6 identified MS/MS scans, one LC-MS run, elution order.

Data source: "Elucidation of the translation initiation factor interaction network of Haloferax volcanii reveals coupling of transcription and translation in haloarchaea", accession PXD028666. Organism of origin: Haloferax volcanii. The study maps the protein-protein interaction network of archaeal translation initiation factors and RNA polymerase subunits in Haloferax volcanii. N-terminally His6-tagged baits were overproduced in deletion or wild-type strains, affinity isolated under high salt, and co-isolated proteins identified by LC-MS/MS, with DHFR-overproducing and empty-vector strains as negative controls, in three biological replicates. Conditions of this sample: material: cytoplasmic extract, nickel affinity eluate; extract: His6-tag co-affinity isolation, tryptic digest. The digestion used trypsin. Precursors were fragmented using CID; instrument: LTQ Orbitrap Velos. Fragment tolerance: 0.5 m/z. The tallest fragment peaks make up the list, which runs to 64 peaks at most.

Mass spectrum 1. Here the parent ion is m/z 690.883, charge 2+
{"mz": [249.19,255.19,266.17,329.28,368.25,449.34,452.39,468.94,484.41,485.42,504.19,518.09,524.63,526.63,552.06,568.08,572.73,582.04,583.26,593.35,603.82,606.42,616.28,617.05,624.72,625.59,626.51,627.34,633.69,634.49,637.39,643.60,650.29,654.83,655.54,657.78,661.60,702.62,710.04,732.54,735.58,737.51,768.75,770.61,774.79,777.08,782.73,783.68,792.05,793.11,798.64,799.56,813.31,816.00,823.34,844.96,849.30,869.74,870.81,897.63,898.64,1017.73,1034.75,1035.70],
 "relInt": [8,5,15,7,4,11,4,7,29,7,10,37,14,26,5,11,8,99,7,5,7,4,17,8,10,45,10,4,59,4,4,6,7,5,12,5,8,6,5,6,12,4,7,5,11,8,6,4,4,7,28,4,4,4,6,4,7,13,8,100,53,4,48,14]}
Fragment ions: y8+ (897.63), y11++ (633.69), b7+ (798.64), b9+ (1034.75), b9++ (518.09), b10++ (582.04), b11++ (625.59), y3-H2O+ (329.28), y11-H2O++ (624.72), b2-NH3+ (255.19), b3-NH3+ (368.25), b9-NH3+ (1017.73), a7+ (770.61), y8++ or b8++ (449.34), y4+ or b4+ (484.41), b7+ 13C (799.56), y8+ 13C (898.64), b9+ 13C (1035.70)
Peptide matches:
#1 DRIVSNLVHQSL [almost certain]

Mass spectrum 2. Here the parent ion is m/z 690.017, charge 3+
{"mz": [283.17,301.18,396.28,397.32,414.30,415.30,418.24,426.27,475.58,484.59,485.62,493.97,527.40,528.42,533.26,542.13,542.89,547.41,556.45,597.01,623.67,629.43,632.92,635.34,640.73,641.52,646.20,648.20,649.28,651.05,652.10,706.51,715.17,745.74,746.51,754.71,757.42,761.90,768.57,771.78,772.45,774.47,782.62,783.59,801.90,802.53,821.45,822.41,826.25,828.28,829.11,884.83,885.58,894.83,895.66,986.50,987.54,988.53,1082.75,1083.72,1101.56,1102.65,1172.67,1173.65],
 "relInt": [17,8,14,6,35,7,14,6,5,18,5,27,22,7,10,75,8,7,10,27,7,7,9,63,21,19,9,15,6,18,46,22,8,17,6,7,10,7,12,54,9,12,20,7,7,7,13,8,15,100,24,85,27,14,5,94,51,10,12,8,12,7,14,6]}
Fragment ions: y3+ (418.24), y4+ (547.41), y5+ (646.20), y6+ (774.47), y8+ (986.50), y8++ (493.97), y9+ (1101.56), y10+ (1172.67), y11++ (651.05), y12++ (715.17), y13++ (771.78), y14++ (828.28), y15++ (884.83), y16+++ (632.92), y17+++ (652.10), b3+ (301.18), b4+ (414.30), b5+ (527.40), b7+ (768.57), b9++ (484.59), b10+ (1082.75), b10++ (542.13), b12++ (648.20), b15++ (826.25), b16++ (894.83), b16+++ (597.01), b17+++ (635.34), y6-NH3+ (757.42), b3-H2O+ (283.17), b4-H2O+ (396.28), b4+ 13C (415.30), b5+ 13C (528.42), y8+ 13C (987.54), b10+ 13C (1083.72), y9+ 13C (1102.65), y10+ 13C (1173.65)
Peptide matches:
#1 DGKIIIQKADPDQVEHDF [almost certain]

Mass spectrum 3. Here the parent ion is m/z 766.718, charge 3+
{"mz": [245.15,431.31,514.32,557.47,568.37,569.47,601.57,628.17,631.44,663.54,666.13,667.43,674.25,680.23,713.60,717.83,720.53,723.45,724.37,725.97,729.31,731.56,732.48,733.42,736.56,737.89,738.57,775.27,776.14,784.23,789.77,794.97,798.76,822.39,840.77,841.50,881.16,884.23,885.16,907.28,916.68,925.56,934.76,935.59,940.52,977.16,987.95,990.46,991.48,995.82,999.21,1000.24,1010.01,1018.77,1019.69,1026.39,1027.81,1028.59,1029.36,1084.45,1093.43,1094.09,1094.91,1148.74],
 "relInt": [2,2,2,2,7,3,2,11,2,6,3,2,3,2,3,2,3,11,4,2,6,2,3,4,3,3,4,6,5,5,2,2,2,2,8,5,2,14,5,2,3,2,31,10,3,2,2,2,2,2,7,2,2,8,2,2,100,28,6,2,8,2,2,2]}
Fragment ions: y13++ (663.54), y17++ (884.23), y18++ (934.76), y19++ (999.21), y20++ (1027.81), b7+ (732.48), b5-H2O+ (514.32), y12++ or y6+ (628.17), y21-H2O+++ or y21-NH3+++ (723.45)
Peptide matches:
#1 IMGETSIQIASDHASEAATLPR [almost certain]

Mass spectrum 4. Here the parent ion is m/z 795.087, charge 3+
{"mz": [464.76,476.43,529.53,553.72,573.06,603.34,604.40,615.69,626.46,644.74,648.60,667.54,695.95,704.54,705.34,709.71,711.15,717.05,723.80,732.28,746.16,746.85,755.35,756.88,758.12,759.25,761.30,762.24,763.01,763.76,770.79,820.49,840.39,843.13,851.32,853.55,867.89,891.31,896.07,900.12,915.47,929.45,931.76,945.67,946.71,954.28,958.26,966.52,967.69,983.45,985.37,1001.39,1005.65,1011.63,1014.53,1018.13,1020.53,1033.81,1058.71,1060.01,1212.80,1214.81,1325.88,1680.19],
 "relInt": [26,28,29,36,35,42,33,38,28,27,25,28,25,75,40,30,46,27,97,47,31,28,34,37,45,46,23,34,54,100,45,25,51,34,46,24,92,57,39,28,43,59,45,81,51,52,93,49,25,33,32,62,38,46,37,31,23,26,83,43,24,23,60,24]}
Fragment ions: y4+ (603.34), y5+ (704.54), y7+ (945.67), y8+ (1058.71), y13++ (758.12), y16++ (958.26), y17++ (1014.53), b12+ (1212.80), b13+ (1325.88), b16+ (1680.19), b17++ (891.31), y7+ 13C (946.71)
Peptide matches:
#1 GINALRDEQGTGILQITHYQR [highly likely]

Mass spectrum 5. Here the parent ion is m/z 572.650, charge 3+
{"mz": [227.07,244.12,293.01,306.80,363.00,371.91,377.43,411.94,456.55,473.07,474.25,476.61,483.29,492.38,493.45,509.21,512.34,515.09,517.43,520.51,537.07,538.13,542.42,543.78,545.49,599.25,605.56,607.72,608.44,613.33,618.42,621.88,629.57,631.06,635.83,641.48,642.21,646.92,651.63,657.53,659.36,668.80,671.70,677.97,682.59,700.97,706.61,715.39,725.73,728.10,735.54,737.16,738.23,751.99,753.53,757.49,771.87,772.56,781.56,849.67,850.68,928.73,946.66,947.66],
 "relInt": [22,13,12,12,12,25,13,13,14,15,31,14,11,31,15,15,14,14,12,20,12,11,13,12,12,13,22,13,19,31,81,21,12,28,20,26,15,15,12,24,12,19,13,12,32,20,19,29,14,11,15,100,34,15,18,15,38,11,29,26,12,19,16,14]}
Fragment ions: y4+ (492.38), y5+ (605.56), y7+ (849.67), y8+ (946.66), y8++ (474.25), y9++ (517.43), y11++ (631.06), y13++ (737.16), b5++ (306.80), b11++ (613.33), b12++ (641.48), b14++ (771.87), y7+ 13C (850.68)
Peptide matches:
#1 SRPDRASPPFLGFLR [almost certain]

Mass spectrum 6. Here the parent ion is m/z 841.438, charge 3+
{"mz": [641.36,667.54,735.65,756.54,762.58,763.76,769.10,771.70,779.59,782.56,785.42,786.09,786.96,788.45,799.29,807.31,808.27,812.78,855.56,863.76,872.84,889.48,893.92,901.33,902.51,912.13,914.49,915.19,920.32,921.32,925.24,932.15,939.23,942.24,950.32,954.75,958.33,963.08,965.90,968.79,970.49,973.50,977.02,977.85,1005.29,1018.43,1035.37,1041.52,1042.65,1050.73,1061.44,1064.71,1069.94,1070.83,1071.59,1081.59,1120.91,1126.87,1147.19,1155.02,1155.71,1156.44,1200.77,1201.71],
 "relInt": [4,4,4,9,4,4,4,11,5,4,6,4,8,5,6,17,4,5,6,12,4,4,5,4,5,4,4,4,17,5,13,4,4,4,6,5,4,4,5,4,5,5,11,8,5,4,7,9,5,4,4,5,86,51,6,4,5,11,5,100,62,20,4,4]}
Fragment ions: y5+ (641.36), y6+ (756.54), y7+ (855.56), y8+ (954.75), y10+ (1200.77), y13++ (771.70), y14++ (807.31), y15++ (863.76), y16++ (920.32), y18++ (1041.52), y19++ (1069.94), y21++ (1155.02), y10+ 13C (1201.71)
Peptide matches:
#1 TLGIGELIIAVNKMDVVDYSEDK [almost certain]